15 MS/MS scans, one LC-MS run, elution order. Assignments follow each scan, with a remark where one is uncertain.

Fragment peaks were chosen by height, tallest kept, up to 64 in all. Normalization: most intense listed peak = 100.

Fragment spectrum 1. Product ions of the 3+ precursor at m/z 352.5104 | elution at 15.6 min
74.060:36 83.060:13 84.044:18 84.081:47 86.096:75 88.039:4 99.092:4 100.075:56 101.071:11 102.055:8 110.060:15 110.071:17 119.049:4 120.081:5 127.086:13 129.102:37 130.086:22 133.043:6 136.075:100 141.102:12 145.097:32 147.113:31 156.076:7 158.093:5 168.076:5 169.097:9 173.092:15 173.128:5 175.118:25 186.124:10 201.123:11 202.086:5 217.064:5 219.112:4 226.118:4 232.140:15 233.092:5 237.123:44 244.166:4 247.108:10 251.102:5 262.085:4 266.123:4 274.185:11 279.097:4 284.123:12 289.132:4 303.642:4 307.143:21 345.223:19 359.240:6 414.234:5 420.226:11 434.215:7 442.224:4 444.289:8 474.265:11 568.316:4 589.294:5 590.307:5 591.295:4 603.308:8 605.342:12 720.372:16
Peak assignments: 74.060 y1^2+; 84.081 immonium K-NH3; 86.096 immonium L/I; 88.039 immonium D; 129.102 y1-H2O; 130.086 y1-NH3; 133.043 immonium C(cam); 136.075 immonium Y; 145.097 a2; 147.113 y1; 173.092 b2; 289.132 y2-H2O; 307.143 y2; 414.234 int DK(cam)L; 420.226 y3; 442.224 y6^2+; 605.342 y4; 720.372 y5
Peptide candidates:
1. ATYDK(cam)LC(cam)K (moderate)
Precursor neutral mass: 1054.509 Da

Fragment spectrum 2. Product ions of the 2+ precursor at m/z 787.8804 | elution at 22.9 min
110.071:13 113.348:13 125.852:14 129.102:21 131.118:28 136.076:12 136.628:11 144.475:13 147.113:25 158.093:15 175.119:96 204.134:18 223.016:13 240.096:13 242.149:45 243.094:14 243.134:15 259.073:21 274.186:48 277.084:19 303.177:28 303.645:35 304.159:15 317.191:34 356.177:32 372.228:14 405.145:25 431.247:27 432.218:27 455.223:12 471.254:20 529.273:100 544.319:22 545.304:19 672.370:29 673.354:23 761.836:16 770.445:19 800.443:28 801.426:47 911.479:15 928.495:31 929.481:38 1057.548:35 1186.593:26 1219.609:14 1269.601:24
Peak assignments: 158.093 y1-NH3; 175.119 y1; 242.149 b2; 243.134 int LQ(deam); 259.073 int M(ox)E-H2O; 277.084 int M(ox)E; 303.177 y2; 405.145 int QM(ox)E; 432.218 y3; 529.273 y8^2+; 545.304 y4; 673.354 y5; 801.426 y6; 929.481 y7; 1057.548 y8; 1186.593 y9
Peptide candidates:
1. LQM(ox)EQQQQLQ(deam)QR (weak)
2. LQM(ox)EQQQQLQQ(deam)R (very weak)
The site of the modification is ambiguous.
Protein match: Mitochondrial import receptor subunit TOM22 homolog (TOMM22, Q9NS69); Precursor neutral mass: 1573.746 Da

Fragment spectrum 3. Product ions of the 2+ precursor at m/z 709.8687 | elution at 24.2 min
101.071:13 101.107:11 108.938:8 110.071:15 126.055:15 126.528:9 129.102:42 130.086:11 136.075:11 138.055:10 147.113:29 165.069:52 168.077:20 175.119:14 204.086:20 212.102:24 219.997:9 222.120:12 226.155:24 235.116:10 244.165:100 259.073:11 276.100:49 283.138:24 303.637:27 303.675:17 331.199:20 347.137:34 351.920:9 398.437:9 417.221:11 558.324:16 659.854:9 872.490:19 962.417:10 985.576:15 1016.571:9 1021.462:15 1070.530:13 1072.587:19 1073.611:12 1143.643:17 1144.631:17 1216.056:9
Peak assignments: 101.071 immonium Q; 101.107 immonium K; 129.102 y1-H2O; 130.086 y1-NH3; 147.113 y1; 212.102 b2-CH4SO; 226.155 y2-H2O; 244.165 y2; 259.073 b2-NH3; 276.100 b2; 283.138 b3-CH4SO; 347.137 b3; 558.324 y6; 872.490 y8; 985.576 y9; 1072.587 y10; 1143.643 y11
Peptide candidates:
1. M(ox)QASIEK(cam)GGSLPK (moderate)
Precursor neutral mass: 1417.723 Da

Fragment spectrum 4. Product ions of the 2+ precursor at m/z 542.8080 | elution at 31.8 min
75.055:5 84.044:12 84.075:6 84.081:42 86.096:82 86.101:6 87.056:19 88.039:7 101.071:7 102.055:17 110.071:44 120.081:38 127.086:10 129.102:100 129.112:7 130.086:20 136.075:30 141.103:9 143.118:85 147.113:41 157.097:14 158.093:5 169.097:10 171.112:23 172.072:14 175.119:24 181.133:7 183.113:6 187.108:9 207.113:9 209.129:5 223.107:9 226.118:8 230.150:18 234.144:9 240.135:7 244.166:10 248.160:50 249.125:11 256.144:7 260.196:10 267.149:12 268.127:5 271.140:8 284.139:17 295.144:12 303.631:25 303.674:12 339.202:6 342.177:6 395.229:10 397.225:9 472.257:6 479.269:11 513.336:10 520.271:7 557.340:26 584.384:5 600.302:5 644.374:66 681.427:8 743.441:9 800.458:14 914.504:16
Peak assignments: 86.096 immonium L/I; 87.056 immonium N; 129.112 immonium R; 143.118 a2; 158.093 y1-NH3; 171.112 b2; 175.119 y1; 268.127 b3-NH3; 271.140 int NGV; 342.177 b4; 557.340 y4; 644.374 y5; 743.441 y6; 800.458 y7; 914.504 y8
Peptide candidates:
1. GINGVSPK(cm)VR (moderate)
Precursor neutral mass: 1083.601 Da

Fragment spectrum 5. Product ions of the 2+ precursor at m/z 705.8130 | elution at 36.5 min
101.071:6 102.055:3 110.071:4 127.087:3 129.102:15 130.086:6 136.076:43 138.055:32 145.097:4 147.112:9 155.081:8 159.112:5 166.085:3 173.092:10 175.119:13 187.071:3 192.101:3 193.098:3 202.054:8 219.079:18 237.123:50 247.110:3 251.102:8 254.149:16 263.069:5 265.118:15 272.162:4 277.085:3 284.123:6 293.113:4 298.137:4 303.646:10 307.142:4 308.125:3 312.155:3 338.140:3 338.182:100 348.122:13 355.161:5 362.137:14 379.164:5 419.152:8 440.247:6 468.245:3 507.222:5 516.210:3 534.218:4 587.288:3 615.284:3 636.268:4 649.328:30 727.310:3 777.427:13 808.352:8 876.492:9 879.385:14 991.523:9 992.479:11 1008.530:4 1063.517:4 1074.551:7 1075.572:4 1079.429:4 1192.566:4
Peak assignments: 102.055 immonium E; 129.102 y1-H2O; 130.086 y1-NH3; 147.112 y1; 155.081 b2-CH4SO; 219.079 b2; 284.123 b3-CH4SO; 307.142 y2; 348.122 b3; 355.161 b4-CH4SO; 419.152 b4; 468.245 b5-CH4SO; 507.222 y4; 636.268 y5; 808.352 y7; 879.385 y8; 992.479 y9; 1063.517 y10; 1192.566 y11
Peptide candidates:
1. AM(ox)EALATAEQ(deam)AC(cam)K (weak)
Precursor neutral mass: 1409.611 Da

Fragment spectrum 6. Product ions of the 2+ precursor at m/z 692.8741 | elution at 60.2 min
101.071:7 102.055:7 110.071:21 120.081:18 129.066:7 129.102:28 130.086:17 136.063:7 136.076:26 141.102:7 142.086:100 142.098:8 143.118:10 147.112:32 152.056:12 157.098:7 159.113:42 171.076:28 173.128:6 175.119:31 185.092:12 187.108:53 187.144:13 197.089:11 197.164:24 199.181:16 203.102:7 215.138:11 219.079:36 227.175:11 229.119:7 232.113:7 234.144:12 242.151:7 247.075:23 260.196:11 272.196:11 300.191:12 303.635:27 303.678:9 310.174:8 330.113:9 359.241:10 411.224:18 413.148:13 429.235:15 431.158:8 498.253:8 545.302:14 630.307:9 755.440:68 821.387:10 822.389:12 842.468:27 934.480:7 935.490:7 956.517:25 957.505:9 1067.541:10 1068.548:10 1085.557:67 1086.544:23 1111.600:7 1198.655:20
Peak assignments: 102.055 immonium E; 159.113 a1; 175.119 y1; 272.196 a2; 300.191 b2; 359.241 y3; 411.224 b3-H2O; 429.235 b3; 545.302 y5; 630.307 b5; 755.440 y7; 842.468 y8; 956.517 y9; 1067.541 y10-H2O; 1068.548 y10-NH3; 1085.557 y10; 1198.655 y11
Peptide candidates:
1. K(cm)LENSPLGEALR (moderate)
Precursor neutral mass: 1383.734 Da

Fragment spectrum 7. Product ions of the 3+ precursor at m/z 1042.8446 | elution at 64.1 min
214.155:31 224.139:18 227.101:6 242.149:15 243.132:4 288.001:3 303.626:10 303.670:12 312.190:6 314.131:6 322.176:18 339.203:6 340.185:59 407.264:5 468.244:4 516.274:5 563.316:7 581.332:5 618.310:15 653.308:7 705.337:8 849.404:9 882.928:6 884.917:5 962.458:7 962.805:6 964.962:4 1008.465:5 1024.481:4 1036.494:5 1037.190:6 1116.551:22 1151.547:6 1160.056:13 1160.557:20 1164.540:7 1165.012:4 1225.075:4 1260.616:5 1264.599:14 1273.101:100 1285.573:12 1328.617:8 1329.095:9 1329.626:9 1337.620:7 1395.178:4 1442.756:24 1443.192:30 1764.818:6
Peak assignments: 214.155 a2; 224.139 b2-H2O; 227.101 int EP; 242.149 b2; 243.132 int LE; 314.131 int PES; 322.176 b3-NH3; 339.203 b3; 340.185 int PLE; 563.316 b5-H2O; 581.332 b5; 618.310 y6; 653.308 int PLEPES; 705.337 y7; 1024.481 y20^2+; 1036.494 p-H2O^3+; 1116.551 y22^2+; 1151.547 y23-NH3^2+; 1160.056 y23^2+; 1160.557 y23^2+ 13C; 1264.599 y25-NH3^2+; 1273.101 y25^2+; 1285.573 y12; 1328.617 y26-H2O^2+; 1329.095 y26-NH3^2+; 1337.620 y26^2+
Peptide candidates:
1. QLPLEPESPSGQVGPRPAPPQEESPSSEAK selected as M+1 (strong)
Mods: none; Matched intensity: 70%; Protein match: MAP7 domain-containing protein 1 (MAP7D1, Q3KQU3); Precursor neutral mass: 3125.512 Da (M+1 peak); Residues whose order the peaks leave open: Q1-L2, P6-E7, P9-S10, G11-A18, P19-E23, P25-K30

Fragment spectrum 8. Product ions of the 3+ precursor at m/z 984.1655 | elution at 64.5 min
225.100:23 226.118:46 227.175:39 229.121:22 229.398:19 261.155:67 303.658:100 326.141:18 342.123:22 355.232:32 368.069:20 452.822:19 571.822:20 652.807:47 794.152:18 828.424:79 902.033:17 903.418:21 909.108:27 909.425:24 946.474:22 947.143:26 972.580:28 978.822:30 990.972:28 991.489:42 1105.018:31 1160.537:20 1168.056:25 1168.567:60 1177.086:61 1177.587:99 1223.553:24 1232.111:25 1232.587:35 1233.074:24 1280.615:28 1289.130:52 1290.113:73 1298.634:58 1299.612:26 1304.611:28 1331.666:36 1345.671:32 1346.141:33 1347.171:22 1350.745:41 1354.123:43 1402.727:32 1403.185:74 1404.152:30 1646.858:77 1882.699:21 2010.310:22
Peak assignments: 227.175 b2; 261.155 y2; 355.232 b3; 652.807 y11^2+; 946.474 y24^3+; 1168.567 y20-NH3^2+; 1177.086 y20^2+; 1177.587 y20^2+ 13C; 1232.111 b21^2+; 1232.587 y21-H2O^2+; 1233.074 y21-NH3^2+; 1280.615 b22-NH3^2+; 1289.130 b22^2+; 1290.113 y22-NH3^2+; 1298.634 y22^2+; 1304.611 y11; 1345.671 b23^2+; 1354.123 y23-NH3^2+; 1646.858 b14
Peptide candidates:
1. ILQNEPLPERLEVN(deam)GRESEEENLNK (strong)
Mods: deamidation on N14; Precursor mass error: +2.3 ppm; Matched intensity: 45%; Protein match: Double-stranded RNA-binding protein Staufen homolog 1 (STAU1, O95793); Precursor neutral mass: 2949.475 Da; Residues whose order the peaks leave open: N4-E5, P6-N14, G15-E21, N24-K25

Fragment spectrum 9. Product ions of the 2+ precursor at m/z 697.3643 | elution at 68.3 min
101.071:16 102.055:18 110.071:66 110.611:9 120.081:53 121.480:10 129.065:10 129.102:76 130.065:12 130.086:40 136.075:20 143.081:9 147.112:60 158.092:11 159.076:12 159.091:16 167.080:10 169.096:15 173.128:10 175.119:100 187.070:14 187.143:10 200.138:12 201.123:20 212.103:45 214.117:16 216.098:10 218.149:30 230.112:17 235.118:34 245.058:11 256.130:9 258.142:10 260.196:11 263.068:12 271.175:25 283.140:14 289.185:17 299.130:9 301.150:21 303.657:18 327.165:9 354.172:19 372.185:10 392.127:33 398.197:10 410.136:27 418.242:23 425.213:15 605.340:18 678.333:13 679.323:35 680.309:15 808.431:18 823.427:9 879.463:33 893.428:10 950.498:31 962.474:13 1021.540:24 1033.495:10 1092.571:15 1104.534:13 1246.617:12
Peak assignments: 101.071 immonium Q; 102.055 immonium E; 110.071 immonium H; 129.102 y1-H2O; 130.086 y1-NH3; 147.112 y1; 159.076 b2; 212.103 b3-H2O; 214.117 int AAA; 230.112 b3; 283.140 b4-H2O; 301.150 b4; 354.172 b5-H2O; 372.185 b5; 425.213 b6-H2O; 950.498 y8; 1021.540 y9; 1092.571 y10; 1246.617 b13
Peptide candidates:
1. TGAAAAPPHESQKK selected as M+1 (strong)
Mods: none; Matched intensity: 39%; Protein match: CCR4-NOT transcription complex subunit 11 (ntl-11, Q9NA34); Precursor neutral mass: 1392.714 Da (M+1 peak); Residues whose order the peaks leave open: T1-G2, P7-K13

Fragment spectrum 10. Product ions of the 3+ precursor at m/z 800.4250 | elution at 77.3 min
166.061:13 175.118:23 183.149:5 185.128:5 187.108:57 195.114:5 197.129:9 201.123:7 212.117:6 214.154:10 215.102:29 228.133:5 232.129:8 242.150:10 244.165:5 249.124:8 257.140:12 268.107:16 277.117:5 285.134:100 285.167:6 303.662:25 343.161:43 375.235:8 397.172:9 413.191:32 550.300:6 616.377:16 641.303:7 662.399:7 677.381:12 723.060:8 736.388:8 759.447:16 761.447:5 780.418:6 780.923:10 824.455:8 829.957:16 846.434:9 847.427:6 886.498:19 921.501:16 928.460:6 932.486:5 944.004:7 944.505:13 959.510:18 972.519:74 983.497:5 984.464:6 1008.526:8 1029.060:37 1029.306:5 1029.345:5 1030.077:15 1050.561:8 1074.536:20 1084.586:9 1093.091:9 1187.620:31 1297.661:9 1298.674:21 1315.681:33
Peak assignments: 175.118 y1; 187.108 a2; 215.102 b2; 343.161 b3; 375.235 y3; 780.418 y13^2+; 780.923 y13^2+ 13C; 829.957 y14^2+; 886.498 y15^2+; 944.004 y16^2+; 944.505 y16^2+ 13C; 972.519 y17^2+; 1029.060 y18^2+; 1084.586 y19-NH3^2+; 1093.091 y19^2+
Peptide candidates:
1. DVQIGDIVTVGEC(cam)RPLSK(cam)TVR (weak)
Precursor neutral mass: 2398.253 Da

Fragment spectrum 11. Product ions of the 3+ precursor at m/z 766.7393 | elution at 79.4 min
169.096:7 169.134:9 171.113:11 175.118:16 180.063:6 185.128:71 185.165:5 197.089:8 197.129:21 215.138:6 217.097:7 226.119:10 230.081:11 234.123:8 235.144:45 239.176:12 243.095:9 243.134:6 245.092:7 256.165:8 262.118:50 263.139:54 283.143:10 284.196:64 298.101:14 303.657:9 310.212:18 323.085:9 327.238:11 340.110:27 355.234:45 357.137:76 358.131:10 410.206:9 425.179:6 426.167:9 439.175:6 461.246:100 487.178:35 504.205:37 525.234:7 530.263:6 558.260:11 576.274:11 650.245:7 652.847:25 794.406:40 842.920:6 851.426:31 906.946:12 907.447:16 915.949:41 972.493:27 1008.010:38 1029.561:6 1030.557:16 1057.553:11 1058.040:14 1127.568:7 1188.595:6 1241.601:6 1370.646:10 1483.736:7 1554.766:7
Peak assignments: 169.096 int PA; 171.113 int VA; 175.118 y1; 185.128 b2; 215.138 int IE-CO; 243.134 int IE; 284.196 b3; 327.238 a4; 355.234 b4; 410.206 y7^2+; 461.246 y4; 558.260 y5-H2O; 576.274 y5; 652.847 y12^2+; 794.406 y15^2+; 842.920 y16-NH3^2+; 851.426 y16^2+; 906.946 y17-H2O^2+; 907.447 y17-H2O^2+ 13C; 915.949 y17^2+; 972.493 y18^2+; 1008.010 y19^2+; 1057.553 y20^2+; 1188.595 y11-NH3
Peptide candidates:
1. AIVAIENPADVSVISSRN(deam)TGQR (strong)
Mods: deamidation on N18; Precursor mass error: -0.6 ppm; Matched intensity: 50%; Precursor neutral mass: 2297.196 Da; Residues whose order the peaks leave open: A1-I2, P8-D10, V11-S15, S16-R17, T19-Q21

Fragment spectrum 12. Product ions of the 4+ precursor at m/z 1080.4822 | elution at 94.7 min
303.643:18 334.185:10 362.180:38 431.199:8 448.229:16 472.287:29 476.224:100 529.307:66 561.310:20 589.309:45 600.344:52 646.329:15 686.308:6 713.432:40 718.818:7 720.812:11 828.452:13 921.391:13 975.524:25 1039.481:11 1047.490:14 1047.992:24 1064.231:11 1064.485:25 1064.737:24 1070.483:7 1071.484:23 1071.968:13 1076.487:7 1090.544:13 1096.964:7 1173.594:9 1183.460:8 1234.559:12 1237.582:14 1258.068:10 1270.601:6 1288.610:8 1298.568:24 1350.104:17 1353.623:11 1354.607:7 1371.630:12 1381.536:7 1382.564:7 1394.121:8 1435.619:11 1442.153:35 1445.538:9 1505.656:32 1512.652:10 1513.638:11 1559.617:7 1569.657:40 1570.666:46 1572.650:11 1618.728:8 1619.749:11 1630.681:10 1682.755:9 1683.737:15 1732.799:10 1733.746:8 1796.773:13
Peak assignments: 720.812 y10^2+; 1064.231 p-CH4SO^4+; 1064.485 p-CH4SO^4+ 13C; 1064.737 p-CH4SO^4+ 13C2; 1234.559 b12-CH4SO; 1258.068 y20^2+; 1298.568 b12; 1350.104 y22^2+; 1371.630 b13-CH4SO; 1435.619 b13; 1442.153 y24^2+
Peptide candidates:
1. RSAAEM(ox)YGSVTEHPSPSPLLSSSFDLDYDFQRDYYDR selected as M+1 (weak)
Precursor neutral mass: 4317.900 Da (M+1 peak)

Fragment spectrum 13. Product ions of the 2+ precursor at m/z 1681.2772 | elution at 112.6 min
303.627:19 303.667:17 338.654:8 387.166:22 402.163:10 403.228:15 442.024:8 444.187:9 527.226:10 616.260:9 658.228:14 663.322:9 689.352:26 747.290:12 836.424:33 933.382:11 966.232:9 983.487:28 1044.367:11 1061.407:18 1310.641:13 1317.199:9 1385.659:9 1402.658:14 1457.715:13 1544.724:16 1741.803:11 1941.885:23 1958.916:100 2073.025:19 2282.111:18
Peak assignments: 387.166 b3-NH3; 402.163 int QGTD; 403.228 y4; 444.187 b4-NH3; 689.352 y7; 747.290 b7-NH3; 836.424 y8; 983.487 y9; 1061.407 b10-H2O; 1310.641 y13; 1402.658 b13; 1457.715 y14; 1544.724 y15; 1941.885 y19-NH3; 1958.916 y19; 2282.111 y22
Peptide candidates:
1. QFQGTDSGEEPLLPTSESFGGNVFFSAQNAAK selected as M+1 (strong)
Mods: none; Matched intensity: 68%; Protein match: Proliferation marker protein Ki-67 (MKI67, P46013); Precursor neutral mass: 3360.540 Da (M+1 peak); Residues whose order the peaks leave open: Q1-E10, P11-L13, P14-E17, G20-V23, S26-Q28, N29-K32

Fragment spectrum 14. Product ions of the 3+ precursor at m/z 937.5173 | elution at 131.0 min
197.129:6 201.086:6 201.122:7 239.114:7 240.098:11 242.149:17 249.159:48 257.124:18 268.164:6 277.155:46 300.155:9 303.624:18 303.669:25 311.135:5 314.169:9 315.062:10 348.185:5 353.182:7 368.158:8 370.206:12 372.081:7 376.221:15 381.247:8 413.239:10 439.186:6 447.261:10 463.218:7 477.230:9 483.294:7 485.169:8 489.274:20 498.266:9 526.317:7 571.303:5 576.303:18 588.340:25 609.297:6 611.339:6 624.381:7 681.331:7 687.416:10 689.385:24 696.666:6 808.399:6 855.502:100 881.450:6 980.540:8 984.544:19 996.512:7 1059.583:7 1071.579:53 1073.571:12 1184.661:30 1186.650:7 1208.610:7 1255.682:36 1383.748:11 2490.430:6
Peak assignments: 201.086 int AE; 201.122 int LS; 242.149 int IQ; 249.159 a2; 257.124 int QQ; 268.164 int PAV; 277.155 b2; 300.155 int VAE; 314.169 int AEL; 370.206 int IQQ; 376.221 b3; 413.239 int VAEL; 447.261 b4; 463.218 int YVAE; 483.294 int LIQQ; 489.274 y3; 498.266 int QQLQ; 576.303 b5; 588.340 y4; 687.416 y5; 689.385 b6; 855.502 y7; 984.544 y8; 996.512 y17-NH3^2+; 1071.579 y9; 1184.661 y10; 1255.682 y11; 1383.748 y12
Peptide candidates:
1. IYVAELIQQLQQQALSEPAVVQK(cm)R (moderate)
Precursor neutral mass: 2809.530 Da

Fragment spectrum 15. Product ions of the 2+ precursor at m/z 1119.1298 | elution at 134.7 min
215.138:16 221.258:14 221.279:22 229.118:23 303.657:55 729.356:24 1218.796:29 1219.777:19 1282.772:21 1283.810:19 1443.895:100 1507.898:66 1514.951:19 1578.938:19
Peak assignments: 215.138 b2; 729.356 b7; 1218.796 y12-CH4SO; 1443.895 y15-CH4SO; 1507.898 y15; 1578.938 y16
Peptide candidates:
1. LTGEWAAPGAPAAVALVLM(ox)LLR selected as M+1 (weak)
Precursor neutral mass: 2236.245 Da (M+1 peak)

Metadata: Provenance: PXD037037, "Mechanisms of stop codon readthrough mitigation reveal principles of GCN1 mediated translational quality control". The study covers Caenorhabditis elegans and Homo sapiens. Peptides were generated by digestion with trypsin. Spectra were recorded on Q Exactive HF using HCD fragmentation.